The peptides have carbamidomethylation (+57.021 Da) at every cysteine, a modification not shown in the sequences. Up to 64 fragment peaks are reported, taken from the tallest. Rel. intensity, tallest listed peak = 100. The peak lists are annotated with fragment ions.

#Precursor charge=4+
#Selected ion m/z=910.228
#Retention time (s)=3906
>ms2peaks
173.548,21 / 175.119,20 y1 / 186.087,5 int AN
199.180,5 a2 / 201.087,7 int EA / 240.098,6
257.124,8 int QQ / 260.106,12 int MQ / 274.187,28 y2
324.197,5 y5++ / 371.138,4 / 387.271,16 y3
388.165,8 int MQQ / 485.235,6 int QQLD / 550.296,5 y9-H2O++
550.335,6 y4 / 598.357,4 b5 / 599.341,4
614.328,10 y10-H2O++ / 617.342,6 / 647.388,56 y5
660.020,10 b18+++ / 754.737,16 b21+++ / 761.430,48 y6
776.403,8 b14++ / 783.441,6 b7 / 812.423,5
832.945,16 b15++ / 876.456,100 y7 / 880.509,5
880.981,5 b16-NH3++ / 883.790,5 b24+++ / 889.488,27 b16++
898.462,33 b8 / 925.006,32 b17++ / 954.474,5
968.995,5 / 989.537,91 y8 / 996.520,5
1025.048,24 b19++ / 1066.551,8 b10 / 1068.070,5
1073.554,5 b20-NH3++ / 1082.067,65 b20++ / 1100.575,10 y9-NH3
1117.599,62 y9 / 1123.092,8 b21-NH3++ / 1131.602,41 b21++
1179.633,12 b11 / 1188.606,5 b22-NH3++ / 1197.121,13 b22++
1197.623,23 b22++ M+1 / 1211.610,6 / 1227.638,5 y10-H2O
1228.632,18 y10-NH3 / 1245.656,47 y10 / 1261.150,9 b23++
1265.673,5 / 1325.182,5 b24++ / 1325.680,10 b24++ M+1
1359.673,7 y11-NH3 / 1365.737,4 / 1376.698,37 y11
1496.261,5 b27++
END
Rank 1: ILKNEANDPALKDELLAEANVMQQLDNPYIVR
Match confidence: almost certain, 99%
Molecular formula: C159H261N43O52S; Share of listed intensity explained: 92%; Bonds covered: 23 of 31; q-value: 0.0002; From protein: Tyrosine-protein kinase SYK (Syk, P48025); Residues: 397-428; Species: Mus musculus; Order not shown by the fragments: I1-E5, A6-N7, P9-A10, K12-E14

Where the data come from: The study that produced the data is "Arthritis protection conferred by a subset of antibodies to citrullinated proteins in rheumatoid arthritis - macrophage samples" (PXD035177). Origin (species): Mus musculus. The digesting enzyme was trypsin. Instrument and fragmentation method: Orbitrap Fusion Lumos, HCD.